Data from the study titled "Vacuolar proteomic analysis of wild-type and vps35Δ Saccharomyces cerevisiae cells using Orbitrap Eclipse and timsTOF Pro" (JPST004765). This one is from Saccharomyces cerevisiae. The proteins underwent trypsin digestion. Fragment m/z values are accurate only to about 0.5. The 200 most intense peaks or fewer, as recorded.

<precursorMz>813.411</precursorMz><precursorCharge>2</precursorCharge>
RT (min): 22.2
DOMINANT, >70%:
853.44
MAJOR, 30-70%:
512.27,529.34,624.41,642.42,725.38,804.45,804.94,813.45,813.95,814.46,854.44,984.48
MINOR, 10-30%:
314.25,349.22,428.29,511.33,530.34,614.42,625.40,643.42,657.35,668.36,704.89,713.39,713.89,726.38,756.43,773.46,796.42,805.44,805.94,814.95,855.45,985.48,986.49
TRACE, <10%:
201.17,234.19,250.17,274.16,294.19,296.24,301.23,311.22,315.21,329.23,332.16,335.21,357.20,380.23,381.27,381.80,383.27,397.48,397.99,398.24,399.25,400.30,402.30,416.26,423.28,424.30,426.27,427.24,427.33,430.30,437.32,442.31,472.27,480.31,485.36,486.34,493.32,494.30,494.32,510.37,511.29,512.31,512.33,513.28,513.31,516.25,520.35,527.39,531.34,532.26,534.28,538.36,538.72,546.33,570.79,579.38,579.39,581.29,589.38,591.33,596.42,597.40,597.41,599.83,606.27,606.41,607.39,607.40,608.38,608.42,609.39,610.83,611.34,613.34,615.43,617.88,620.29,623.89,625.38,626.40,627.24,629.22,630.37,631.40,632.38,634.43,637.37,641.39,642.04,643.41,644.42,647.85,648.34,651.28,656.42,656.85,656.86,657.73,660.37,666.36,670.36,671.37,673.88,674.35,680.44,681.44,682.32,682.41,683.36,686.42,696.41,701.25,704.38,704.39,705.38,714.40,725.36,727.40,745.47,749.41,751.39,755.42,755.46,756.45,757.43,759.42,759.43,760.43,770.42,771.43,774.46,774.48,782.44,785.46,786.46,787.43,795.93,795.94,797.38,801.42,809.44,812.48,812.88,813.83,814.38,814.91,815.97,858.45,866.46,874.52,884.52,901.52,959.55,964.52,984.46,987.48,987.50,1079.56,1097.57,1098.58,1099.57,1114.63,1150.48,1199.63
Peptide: SLLNTLMGAGGVYDSK (prob. 99%)
Mods: none
Explained intensity: 43%
Bonds covered: 13 of 15
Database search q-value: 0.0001
Source protein: Nucleoporin NUP157 (NUP157, P40064)
Position in protein: 824-839
Organism: Saccharomyces cerevisiae
Order taken from the database: S1-L2, S15-K16
Identified fragments: 201.17 b2 | 234.19 y2 | 296.24 b3-H2O | 314.25 b3 | 349.22 y3 | 428.29 b4 | 511.33 b5-H2O | 512.27 y4 | 529.34 b5 | 530.34 b5 isotope | 611.34 y5 | 614.42 a6 | 624.41 b6-H2O | 642.42 b6 | 643.41 b6 isotope | 668.36 y6 | 713.39 y14^2 | 725.38 y7 | 745.47 a7 | 755.46 b7-H2O | 756.43 b7-NH3 | 773.46 b7 | 774.46 b7 isotope | 796.42 y8 | 797.38 y8 isotope | 804.45 precursor-H2O^2 | 853.44 y9 | 854.44 y9 isotope | 884.52 b9-NH3 | 901.52 b9 | 984.48 y10 | 985.48 y10 isotope | 1079.56 y11-H2O | 1114.63 b12